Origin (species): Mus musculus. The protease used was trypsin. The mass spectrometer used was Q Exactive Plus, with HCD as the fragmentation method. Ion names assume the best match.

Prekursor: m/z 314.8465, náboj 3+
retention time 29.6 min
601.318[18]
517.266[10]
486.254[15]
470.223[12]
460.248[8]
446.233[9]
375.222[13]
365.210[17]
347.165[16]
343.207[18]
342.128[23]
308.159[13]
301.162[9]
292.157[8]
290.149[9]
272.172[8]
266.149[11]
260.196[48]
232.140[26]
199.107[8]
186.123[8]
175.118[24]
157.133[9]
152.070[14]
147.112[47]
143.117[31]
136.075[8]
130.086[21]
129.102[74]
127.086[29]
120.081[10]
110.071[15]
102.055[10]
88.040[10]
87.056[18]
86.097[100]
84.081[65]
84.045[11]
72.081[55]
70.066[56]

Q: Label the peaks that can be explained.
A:
m/z 70.066: imm P
m/z 72.081: imm V
m/z 84.045: imm E-H2O
m/z 84.081: imm K-NH3
m/z 86.097: imm L/I
m/z 87.056: a1
m/z 88.040: imm D
m/z 102.055: imm E
m/z 129.102: y1-H2O
m/z 130.086: y1-NH3
m/z 147.112: y1
m/z 186.123: a2
m/z 260.196: y2
m/z 292.157: y5-H2O++
m/z 301.162: y5++
m/z 342.128: int(PED)
m/z 365.210: y6++
m/z 375.222: y3
m/z 470.223: int(KPED)
m/z 486.254: y4-H2O
m/z 601.318: y5

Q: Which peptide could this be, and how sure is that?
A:
  NVKPEDIK: near certain, 99%

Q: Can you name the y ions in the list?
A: y1, y2, y3, y5 and y6.

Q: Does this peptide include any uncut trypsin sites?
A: Count: 0.

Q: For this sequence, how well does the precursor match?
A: The calculated m/z comes out at 314.8467, for an error of -0.6 ppm.

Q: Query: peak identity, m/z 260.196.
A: The ion y2 gives the peak at m/z 260.196; it corresponds to the last 2 residues (IK), charge 1+.